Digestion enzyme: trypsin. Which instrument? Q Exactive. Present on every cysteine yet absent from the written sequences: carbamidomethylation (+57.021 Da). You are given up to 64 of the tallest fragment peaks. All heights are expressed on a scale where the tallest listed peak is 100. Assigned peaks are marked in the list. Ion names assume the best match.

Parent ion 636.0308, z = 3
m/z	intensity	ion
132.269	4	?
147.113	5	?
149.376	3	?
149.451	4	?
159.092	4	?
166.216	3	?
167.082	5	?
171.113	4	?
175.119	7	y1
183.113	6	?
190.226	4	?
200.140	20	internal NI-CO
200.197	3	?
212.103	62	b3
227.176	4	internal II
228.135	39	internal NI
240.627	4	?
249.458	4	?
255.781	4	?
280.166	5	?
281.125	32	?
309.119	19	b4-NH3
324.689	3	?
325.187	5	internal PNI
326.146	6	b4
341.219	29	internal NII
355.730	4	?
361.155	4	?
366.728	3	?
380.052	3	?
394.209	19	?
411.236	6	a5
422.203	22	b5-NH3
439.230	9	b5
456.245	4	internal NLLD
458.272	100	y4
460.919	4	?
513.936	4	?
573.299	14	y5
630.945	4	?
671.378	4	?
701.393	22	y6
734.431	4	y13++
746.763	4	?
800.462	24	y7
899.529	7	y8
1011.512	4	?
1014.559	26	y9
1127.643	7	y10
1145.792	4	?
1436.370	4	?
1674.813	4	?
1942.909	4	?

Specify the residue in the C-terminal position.
Arginine (R)

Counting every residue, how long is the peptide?
Residues: 18.

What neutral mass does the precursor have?
The expression (m/z − 1.00728) × 3 evaluates to 1905.071 Da.

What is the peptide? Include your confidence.
- GGPNIINLLDVVKDPVSR | very strong, 99%

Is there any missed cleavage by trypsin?
Yes, 1; the enzyme did not cut after K13.

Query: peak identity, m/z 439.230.
The ion observed at m/z 439.230 is b5. It represents the first 5 residues (GGPNI), charge 1+.

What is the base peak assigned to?
The ion at m/z 458.272 is y4, corresponding to the last 4 residues (PVSR), charge 1+.